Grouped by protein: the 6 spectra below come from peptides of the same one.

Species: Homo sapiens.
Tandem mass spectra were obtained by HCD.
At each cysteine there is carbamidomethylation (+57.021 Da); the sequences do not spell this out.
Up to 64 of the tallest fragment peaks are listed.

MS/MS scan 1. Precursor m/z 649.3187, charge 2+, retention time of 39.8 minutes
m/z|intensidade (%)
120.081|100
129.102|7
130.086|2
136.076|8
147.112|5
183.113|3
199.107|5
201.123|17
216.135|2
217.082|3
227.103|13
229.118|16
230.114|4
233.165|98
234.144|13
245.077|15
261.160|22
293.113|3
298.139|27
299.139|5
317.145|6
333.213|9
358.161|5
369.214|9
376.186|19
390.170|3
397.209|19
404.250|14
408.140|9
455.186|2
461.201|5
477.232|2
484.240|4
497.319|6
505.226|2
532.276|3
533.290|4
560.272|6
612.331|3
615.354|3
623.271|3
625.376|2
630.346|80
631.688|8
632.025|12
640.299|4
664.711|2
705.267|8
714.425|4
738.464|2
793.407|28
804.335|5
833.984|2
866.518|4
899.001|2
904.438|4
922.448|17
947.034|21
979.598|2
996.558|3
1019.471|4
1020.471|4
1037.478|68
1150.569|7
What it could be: {"FLDEYPEAVSK": "99%"}
What each peak is:
immonium F 120.081
a2 233.165
y6 630.346
y9 1037.478
y7 793.407
int PEA 298.139
b2 261.160
y7 2+ 397.209
b3 376.186
y8 922.448
int LD-CO 201.123
int LD 229.118
int DE 245.077
y4 404.250
y2 234.144
int PE 227.103
int DEY 408.140
y3 333.213
immonium Y 136.076
y10 1150.569
y1-H2O 129.102
int PE-CO 199.107
int LDE 358.161
y1 147.112
int YPEA 461.201
int PEAVS 484.240
y9-H2O 13C 1020.471
y8-H2O 904.438
y9-H2O 1019.471
y5 533.290
int EY 293.113
y6-H2O 612.331
int DE-CO 217.082
a4 477.232
b4 505.226
y2-H2O 216.135
y1-NH3 130.086

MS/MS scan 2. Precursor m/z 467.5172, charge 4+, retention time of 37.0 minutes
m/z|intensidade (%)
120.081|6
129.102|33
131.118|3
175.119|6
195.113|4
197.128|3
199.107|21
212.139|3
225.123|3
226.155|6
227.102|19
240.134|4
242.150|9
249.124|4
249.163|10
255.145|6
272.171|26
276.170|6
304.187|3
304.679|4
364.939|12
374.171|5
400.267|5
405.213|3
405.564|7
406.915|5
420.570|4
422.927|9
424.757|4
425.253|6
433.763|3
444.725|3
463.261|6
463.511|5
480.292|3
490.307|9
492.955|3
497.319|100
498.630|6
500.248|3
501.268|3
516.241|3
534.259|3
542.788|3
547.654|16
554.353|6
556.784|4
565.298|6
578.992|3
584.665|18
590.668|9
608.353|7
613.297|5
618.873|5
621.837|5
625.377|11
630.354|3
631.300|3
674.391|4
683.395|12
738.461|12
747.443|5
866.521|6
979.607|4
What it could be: {"PEFKEEKLQLQPKPR": "99%"}
What each peak is:
y4 497.319
y2 272.171
a2 199.107
b2 227.102
y13 3+ 547.654
y11 2+ 683.395
y6 738.461
y5 625.377
y4 2+ 249.163
y14 3+ 590.668
int LQ 242.150
y8 2+ 490.307
y5-NH3 608.353
y2-NH3 255.145
int PK 226.155
precursor-NH3 4+ 463.261
immonium F 120.081
b9 2+ 565.298
y12 3+ 498.630
y9 2+ 554.353
y7 866.521
y7-NH3 2+ 425.253
y1 175.119
int FK 276.170
y12 2+ 747.443
y10 2+ 618.873
precursor-NH3 4+ 13C 463.511
b10 2+ 621.837
b5-H2O 613.297
b3 374.171
y3 400.267
b9-NH3 2+ 556.784
y11-H2O 2+ 674.391
y5-NH3 2+ 304.679
y8 979.607
int EFKE 534.259
b7 2+ 444.725
y4-NH3 480.292
int EFK 405.213
b8 2+ 501.268
y7 2+ 433.763

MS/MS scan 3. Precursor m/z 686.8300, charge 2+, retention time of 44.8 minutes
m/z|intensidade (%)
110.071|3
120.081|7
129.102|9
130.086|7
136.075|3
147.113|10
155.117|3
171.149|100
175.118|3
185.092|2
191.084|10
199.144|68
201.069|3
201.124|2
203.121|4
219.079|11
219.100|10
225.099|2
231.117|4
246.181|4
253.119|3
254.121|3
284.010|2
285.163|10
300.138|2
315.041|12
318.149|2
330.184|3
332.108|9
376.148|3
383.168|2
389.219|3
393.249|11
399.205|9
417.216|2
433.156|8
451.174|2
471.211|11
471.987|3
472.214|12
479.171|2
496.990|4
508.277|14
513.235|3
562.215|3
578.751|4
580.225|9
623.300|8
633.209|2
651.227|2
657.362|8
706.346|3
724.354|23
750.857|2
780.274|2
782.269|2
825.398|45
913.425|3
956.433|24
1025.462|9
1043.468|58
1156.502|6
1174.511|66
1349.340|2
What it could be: {"VVMSMTTDDFVK": "99%"}
What each peak is:
a2 171.149
b2 199.144
y10 1174.511
y9 1043.468
y7 825.398
y8 956.433
y6 724.354
y4 508.277
y3 393.249
int MS 219.079
int MS-CO 191.084
y1 147.113
b4-H2O 399.205
y9-H2O 1025.462
y1-H2O 129.102
int TDD 332.108
y5 623.300
int TTDD 433.156
y1-NH3 130.086
immonium F 120.081
y10-H2O 1156.502
y10-H2O 2+ 578.751
int VM-CO 203.121
int VM 231.117
y2 246.181
y9-H2O 2+ 513.235
y6-H2O 706.346
int MS-H2O 201.069
b3 330.184
a4 389.219
int VMS 318.149
b4 417.216
int VMS-H2O 300.138

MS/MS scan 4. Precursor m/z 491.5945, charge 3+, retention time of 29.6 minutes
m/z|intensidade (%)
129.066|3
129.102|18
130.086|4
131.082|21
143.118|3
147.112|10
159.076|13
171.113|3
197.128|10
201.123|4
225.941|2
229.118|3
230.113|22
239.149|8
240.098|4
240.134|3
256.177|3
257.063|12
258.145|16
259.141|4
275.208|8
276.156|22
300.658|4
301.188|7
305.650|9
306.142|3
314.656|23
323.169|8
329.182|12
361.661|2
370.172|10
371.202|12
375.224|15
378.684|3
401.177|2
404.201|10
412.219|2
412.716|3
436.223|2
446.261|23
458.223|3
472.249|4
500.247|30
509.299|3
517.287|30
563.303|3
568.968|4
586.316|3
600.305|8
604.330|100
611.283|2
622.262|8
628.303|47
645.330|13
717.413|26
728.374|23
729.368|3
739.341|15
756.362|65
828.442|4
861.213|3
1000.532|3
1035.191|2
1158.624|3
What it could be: {"VRDEQQISAAVEK": "99%"}
What each peak is:
y6 604.330
b6 756.362
b5 628.303
b4 500.247
y7 717.413
y4 446.261
b5 2+ 314.656
y2 276.156
int SAA 230.113
int SA-CO 131.082
y1-H2O 129.102
y2-H2O 258.145
y3 375.224
b6-NH3 739.341
int SA 159.076
b3 371.202
int QIS 329.182
b6-NH3 2+ 370.172
y1 147.112
b5-H2O 2+ 305.650
b2-NH3 239.149
a5 600.305
y8-NH3 828.442
int IS 201.123
y1-NH3 130.086
a4 472.249
b2 256.177
int VE 229.118
b6 2+ 378.684
int AV-CO 143.118
b5-NH3 2+ 306.142
y6-H2O 586.316
int AV 171.113
b5-NH3 611.283
int RDE 401.177

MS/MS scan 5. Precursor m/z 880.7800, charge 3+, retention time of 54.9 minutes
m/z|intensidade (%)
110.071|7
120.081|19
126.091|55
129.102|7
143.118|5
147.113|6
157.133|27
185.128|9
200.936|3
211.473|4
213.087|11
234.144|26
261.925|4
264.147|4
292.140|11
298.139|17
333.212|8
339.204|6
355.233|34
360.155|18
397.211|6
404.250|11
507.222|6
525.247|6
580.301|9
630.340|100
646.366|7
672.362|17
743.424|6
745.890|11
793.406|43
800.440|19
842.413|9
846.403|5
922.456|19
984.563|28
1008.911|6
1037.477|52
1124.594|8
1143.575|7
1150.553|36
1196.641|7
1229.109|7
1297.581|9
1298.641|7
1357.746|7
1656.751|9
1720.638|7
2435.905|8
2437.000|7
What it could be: {"(ac)-AIKPGHPLQPDFFLDEYPEAVSK": "95%", "AIK(ac)PGHPLQPDFFLDEYPEAVSK": "5%"}
The doubt is over which residue is modified.
What each peak is (best match):
y6 630.340
y9 1037.477
y7 793.406
y10 1150.553
b3 355.233
b9 984.563
y2 234.144
y8 922.456
immonium F 120.081
int PDF 360.155
int PEA 298.139
b12 2+ 672.362
b13 2+ 745.890
int PGH 292.140
int PD 213.087
y4 404.250
y3 333.212
immonium H 110.071
b11 1196.641
b6 646.366
y1-H2O 129.102
y1 147.113
y7 2+ 397.211
int PDFF 507.222
b7 743.424
int PLQ 339.204

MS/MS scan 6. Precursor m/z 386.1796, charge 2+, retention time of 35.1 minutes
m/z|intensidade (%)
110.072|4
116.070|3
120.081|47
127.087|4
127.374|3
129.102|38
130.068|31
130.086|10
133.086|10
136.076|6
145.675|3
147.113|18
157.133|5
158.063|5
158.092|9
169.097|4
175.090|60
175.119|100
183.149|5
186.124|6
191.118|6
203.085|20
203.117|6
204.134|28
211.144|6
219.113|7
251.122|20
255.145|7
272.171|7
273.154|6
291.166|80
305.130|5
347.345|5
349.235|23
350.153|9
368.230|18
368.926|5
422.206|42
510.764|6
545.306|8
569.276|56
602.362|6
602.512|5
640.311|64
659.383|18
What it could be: {"MAFMSGK": "99%"}
What each peak is:
y3 291.166
y6 640.311
a2 175.090
y5 569.276
immonium F 120.081
y4 422.206
y1-H2O 129.102
y2 204.134
b2 203.085
y1 147.113
y1-NH3 130.086
b3 350.153
int AF 219.113
int AF-CO 191.118
y3-H2O 273.154
y2-H2O 186.124

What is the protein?
Hydroxysteroid dehydrogenase-like protein 2 (HSDL2, Q6YN16).

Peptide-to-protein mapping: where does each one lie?
VRDEQQISAAVEK (75-87), AIKPGHPLQPDFFLDEYPEAVSK (261-283), FLDEYPEAVSK (273-283), PEFKEEKLQLQPKPR (292-306), VVMSMTTDDFVK (367-378), MAFMSGK (388-394).

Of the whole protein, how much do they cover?
70 out of 418 residues (17%).